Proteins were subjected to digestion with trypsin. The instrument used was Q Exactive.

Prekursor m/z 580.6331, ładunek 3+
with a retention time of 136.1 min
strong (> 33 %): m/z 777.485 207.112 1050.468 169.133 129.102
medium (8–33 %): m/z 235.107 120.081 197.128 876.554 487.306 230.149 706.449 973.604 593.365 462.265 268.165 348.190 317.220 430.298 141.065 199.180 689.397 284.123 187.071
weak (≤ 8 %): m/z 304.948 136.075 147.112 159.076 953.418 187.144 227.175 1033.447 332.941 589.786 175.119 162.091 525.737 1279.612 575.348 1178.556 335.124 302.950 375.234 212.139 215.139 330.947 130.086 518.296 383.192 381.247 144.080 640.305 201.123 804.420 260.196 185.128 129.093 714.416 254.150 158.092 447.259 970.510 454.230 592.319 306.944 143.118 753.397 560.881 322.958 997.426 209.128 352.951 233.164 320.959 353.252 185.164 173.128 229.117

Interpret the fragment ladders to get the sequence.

Since the precursor at m/z 580.6331 has charge 3+, its neutral mass is 1738.877 Da.

y ions, from the C-terminus, starting at water plus a proton (19.018):
y1 175.119: +156.101 = R
y3 375.234: +200.115 = possibly L/I + S, or T + V (order not shown)
y4 462.265: +87.031 = S
y5 575.348: +113.083 = L/I
y6 689.397: +114.049 = N
y7 804.420: +115.023 = D
y8 953.418: +148.998 = C(+45.99)
y9 1050.468: +97.050 = P
y10 1178.556: +128.088 = K
y11 1279.612: +101.056 = T
Difference between MH+ and the last y ion: 460.27 = a stretch that the mass alone does not identify

b ladder, starting at 1.007 for a proton, read from the N-terminus:
b2 235.107: +234.100 = possibly A + Y, or F + S, or H + P (order not shown)
b3 348.190: +113.083 = L/I

The complement of y 1279.612 lies 113.09 from b 348.190: L/I

The steps fix <gap 234.100>LLTKPC[Methylthio]DNLS<gap 200.115>R, where a mass stands for residues that they leave open. L stands for leucine or isoleucine, which have the same mass.

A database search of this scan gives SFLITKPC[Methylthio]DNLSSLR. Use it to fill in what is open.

SF weighs 234.100, for the gap of 234.100.
SL weighs 200.116, for the gap of 200.115.
Peptide mass: 1738.875 Da (calculated).

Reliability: 0.99
What each peak is:
F immonium: 120.081
y1-NH3: 158.092
y1: 175.119
a2: 207.112
b2: 235.107
b3: 348.190
y3: 375.234
y4: 462.265
y9 2+: 525.737
y5: 575.348
y10 2+: 589.786
y11 2+: 640.305
y6: 689.397
y13 2+: 753.397
y7: 804.420
y8: 953.418
y9-NH3: 1033.447
y9: 1050.468
y10: 1178.556
y11: 1279.612